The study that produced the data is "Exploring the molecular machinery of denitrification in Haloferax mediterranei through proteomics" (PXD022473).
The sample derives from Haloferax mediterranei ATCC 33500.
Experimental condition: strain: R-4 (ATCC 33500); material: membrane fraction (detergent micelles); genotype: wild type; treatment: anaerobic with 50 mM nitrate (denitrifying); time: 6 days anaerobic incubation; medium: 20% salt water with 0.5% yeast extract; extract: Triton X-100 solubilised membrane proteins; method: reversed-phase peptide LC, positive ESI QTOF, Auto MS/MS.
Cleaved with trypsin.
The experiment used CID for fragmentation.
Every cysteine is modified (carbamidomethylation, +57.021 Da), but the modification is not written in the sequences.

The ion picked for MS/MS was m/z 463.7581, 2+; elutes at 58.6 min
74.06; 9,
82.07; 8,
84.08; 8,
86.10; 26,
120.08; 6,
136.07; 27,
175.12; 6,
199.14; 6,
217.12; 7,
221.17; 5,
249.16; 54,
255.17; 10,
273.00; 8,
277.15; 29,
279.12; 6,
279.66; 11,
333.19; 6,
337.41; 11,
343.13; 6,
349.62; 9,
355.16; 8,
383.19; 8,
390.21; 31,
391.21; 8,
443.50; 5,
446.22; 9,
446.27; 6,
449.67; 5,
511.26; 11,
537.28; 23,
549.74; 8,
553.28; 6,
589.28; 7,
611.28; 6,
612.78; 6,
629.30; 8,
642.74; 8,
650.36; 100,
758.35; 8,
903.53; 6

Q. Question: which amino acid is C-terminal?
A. R (arginine).

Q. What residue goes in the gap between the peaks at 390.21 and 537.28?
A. Difference 147.07, in line with phenylalanine (F) (residue mass 147.07).

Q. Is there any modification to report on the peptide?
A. No, none to report.

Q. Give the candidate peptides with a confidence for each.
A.
#1 YILFGGTR (very high, 99%)

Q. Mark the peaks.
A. {"175.12": "y_1", "333.19": "y_3", "390.21": "y_4", "537.28": "y_5", "650.36": "y_6", "277.15": "b_2", "249.16": "a_2", "74.06": "Imm-T", "86.10": "Imm-L/I", "120.08": "Imm-F", "136.07": "Imm-Y"}

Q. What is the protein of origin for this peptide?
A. AarF/ABC1/UbiB kinase family protein (ubiB, I3R6Y9), residues 34 to 41.

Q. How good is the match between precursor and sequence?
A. Compared with the calculated m/z (463.7584), the error amounts to -0.5 ppm.

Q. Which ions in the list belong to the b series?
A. b2.

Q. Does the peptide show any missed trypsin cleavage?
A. None were missed.